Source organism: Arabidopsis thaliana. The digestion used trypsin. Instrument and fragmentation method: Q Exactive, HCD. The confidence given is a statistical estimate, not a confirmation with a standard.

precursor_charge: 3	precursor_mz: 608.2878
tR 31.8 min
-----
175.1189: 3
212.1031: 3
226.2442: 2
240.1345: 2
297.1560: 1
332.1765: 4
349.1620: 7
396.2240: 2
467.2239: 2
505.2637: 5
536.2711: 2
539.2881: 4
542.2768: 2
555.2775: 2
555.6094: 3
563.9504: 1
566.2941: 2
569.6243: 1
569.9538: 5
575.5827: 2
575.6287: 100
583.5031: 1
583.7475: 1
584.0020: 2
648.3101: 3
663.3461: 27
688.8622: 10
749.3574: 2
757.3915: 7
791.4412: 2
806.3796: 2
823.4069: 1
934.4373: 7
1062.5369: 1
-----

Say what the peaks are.
175.1189 y1 | 212.1031 b2-H3PO4 | 332.1765 y5^2+ | 349.1620 b3-H3PO4 | 396.2240 y6^2+ | 467.2239 y3 | 505.2637 y13^3+ | 539.2881 y9^2+ | 566.2941 y4 | 575.6287 prec-H3PO4^3+ | 648.3101 b6-H3PO4 | 663.3461 y5 | 688.8622 y12^2+ | 749.3574 b7-H3PO4 | 757.3915 y13^2+ | 791.4412 y6 | 806.3796 b8-H3PO4 | 934.4373 b9-H3PO4 | 1062.5369 b10-H3PO4

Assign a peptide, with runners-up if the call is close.
1. T(ph)QHGLETGQKPVYER [very strong]